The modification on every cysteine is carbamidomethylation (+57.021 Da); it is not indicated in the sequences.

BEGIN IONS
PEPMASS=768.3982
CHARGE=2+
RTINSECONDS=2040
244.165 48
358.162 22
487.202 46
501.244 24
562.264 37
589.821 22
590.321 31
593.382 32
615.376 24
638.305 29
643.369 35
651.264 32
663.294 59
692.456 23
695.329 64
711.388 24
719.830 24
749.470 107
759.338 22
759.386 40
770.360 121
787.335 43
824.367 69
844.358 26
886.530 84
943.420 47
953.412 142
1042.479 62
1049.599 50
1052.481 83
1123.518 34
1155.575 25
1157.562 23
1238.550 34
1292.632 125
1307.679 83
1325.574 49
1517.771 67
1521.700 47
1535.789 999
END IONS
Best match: DLEEYHGVVLHPK (99%)
Elemental formula: C70H106N18O21
Calculated monoisotopic mass: 1534.7780 Da
Error: +2.5 ppm
Matched intensity: 65%
Precursor neutral mass: 1534.782 Da
Assigned peaks: y2 244.165, b3 358.162, b4 487.202, y10^2+ 589.821, y10^2+ isotope 590.321, y5 593.382, y6 692.456, y7 749.470, a6 759.338, p-H2O^2+ 759.386, b6 787.335, b7 844.358, y8 886.530, b8 943.420, b9 1042.479, y9 1049.599, b10 1155.575, b11 1292.632, y11 1307.679, p 1535.789

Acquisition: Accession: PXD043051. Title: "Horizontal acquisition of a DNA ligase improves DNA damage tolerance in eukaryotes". The sample originates from Adineta vaga. Sample conditions: material: whole animal soluble protein extract. Enzyme: trypsin. The experiment used timsTOF Pro as its mass spectrometer.